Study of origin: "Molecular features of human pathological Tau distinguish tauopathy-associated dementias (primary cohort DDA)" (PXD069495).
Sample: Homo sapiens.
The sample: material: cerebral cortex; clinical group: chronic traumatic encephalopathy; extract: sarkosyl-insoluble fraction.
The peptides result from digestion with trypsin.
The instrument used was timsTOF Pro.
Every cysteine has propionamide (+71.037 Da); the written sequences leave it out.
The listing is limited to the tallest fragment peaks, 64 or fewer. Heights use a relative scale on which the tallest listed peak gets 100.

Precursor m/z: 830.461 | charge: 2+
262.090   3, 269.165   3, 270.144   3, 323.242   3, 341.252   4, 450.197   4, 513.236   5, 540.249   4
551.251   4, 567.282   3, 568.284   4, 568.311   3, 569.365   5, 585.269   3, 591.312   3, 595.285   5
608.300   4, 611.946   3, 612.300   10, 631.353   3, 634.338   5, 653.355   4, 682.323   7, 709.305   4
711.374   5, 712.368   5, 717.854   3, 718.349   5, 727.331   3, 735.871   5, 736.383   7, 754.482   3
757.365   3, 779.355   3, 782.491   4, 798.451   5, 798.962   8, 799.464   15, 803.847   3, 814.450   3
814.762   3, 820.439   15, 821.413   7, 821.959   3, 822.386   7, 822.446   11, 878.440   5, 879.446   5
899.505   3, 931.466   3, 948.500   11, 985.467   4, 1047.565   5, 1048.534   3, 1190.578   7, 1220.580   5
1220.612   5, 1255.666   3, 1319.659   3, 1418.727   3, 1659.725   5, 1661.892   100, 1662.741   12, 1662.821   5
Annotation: 323.242 is b3-H2O; 341.252 is b3; 551.251 is y4; 569.365 is b5; 754.482 is a7; 782.491 is b7; 821.959 is p-NH3 2+; 878.440 is y7; 879.446 is y7 isotope; 1220.580 is y10; 1255.666 is y11-CH4SO; 1319.659 is y11; 1418.727 is y12
Shortlist:
1. KLVVENVDVLTQM(ox)R, probability 0.90
Mods: oxidation on M13
Theoretical neutral mass: 1658.9025 Da
Share of listed intensity explained: 12%
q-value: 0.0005
Protein match: Nck-associated protein 1 (NCKAP1, Q9Y2A7)
Residues: 868-881
Organism: Homo sapiens